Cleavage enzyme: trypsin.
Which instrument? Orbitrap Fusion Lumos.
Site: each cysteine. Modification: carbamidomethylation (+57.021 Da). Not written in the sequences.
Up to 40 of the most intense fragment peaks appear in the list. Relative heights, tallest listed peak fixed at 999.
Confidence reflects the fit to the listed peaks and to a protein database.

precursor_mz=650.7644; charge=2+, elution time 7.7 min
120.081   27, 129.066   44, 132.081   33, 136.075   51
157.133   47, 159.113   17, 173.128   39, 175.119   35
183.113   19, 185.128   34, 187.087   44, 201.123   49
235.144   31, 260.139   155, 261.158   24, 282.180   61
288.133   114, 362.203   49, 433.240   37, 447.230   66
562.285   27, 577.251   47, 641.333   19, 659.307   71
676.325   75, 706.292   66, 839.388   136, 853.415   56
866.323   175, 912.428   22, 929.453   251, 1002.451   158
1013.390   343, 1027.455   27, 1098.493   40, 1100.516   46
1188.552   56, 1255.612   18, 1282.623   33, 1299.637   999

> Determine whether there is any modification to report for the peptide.
No, nothing to report.

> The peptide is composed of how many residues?
Its length is 9 residues.

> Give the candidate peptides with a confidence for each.
TWFCECNQR [near certain]

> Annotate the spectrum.
y1 at 175.119; y4 at 577.251; y5 at 706.292; y6 at 866.323; y7 at 1013.390; b2 at 288.133; a2 at 260.139; immonium F at 120.081

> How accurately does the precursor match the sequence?
The error is +1.4 ppm relative to the theoretical m/z of 650.7635.

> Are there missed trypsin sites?
None were missed.

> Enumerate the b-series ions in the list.
b2.

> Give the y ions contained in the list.
y1, y4, y5, y6 and y7.